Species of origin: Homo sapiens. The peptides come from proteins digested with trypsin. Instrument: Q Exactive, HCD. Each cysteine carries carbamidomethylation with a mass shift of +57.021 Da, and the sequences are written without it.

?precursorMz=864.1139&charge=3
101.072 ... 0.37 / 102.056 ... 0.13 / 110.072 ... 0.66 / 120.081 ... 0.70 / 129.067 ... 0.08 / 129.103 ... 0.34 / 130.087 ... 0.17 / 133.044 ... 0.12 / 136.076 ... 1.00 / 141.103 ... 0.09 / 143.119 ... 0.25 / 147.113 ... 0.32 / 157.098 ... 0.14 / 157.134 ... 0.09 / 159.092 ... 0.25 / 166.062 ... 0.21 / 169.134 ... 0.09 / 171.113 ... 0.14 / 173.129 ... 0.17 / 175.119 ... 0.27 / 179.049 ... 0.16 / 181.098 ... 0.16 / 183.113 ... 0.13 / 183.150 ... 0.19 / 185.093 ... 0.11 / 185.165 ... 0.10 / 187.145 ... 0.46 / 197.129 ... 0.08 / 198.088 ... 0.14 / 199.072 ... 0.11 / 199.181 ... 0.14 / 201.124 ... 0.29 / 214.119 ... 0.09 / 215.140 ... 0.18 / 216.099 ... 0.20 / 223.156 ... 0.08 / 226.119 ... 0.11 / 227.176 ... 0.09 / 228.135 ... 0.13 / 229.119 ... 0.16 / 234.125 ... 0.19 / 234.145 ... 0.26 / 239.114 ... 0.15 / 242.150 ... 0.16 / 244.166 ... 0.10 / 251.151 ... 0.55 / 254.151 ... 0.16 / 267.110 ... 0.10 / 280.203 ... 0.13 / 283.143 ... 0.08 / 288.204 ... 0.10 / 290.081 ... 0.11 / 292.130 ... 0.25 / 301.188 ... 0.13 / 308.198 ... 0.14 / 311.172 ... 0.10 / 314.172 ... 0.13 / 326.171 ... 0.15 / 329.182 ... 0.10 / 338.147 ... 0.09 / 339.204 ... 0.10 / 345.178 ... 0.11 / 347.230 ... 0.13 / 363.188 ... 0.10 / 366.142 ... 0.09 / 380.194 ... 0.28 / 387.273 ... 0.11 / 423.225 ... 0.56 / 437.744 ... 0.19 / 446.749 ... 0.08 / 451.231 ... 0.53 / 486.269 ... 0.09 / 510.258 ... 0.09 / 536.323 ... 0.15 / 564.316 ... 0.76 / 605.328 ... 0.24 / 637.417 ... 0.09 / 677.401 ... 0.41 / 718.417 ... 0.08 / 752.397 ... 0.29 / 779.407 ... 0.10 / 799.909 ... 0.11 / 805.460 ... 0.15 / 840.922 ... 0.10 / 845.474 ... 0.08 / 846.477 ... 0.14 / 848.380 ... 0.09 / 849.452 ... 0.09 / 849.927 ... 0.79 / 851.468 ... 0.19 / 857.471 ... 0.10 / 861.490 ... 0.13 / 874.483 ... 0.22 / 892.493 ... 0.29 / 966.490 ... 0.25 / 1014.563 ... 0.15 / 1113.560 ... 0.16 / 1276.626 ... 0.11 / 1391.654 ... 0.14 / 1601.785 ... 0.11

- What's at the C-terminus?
  Lysine, i.e. K.

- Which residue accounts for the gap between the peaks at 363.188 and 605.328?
  The spacing of 242.140 matches lysine (K) with a diglycine remnant of ubiquitin, whose residue mass is 242.138.

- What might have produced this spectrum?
  IHEAIIQSPPIDYFDVFK(+114.04)ESK
Match confidence: 99%

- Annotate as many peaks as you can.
  101.072 imm(Q) | 102.056 imm(E) | 110.072 imm(H) | 120.081 imm(F) | 129.103 y1-H2O | 130.087 y1-NH3 | 136.076 imm(Y) | 147.113 y1 | 157.098 int. SP-CO | 185.093 int. SP | 198.088 int. QS-H2O | 199.181 int. II-CO | 201.124 int. ID-CO | 216.099 int. QS | 223.156 a2 | 226.119 b4²⁺ | 227.176 int. II | 229.119 int. ID | 234.145 y2 | 239.114 int. HE-CO | 242.150 int. IQ | 251.151 b2 | 267.110 int. HE | 308.198 int. PPI | 311.172 int. IQS-H2O | 314.172 int. EAI | 326.171 int. PID | 329.182 int. IQS | 338.147 int. HEA | 339.204 b6²⁺ | 345.178 y3-H2O | 363.188 y3 | 380.194 b3 | 423.225 int. PPID | 437.744 b8-H2O²⁺ | 446.749 b8²⁺ | 451.231 b4 | 486.269 b9-H2O²⁺ | 536.323 a5 | 564.316 b5 | 605.328 y4 | 677.401 b6 | 752.397 y5 | 805.460 b7 | 840.922 y13-H2O²⁺ | 849.927 y13²⁺ | 851.468 y6 | 874.483 b8-H2O | 892.493 b8 | 966.490 y7 | 1113.560 y8 | 1276.626 y9 | 1391.654 y10 | 1601.785 y12

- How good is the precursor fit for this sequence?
  The deviation from the calculated m/z of 864.1111 is +3.2 ppm.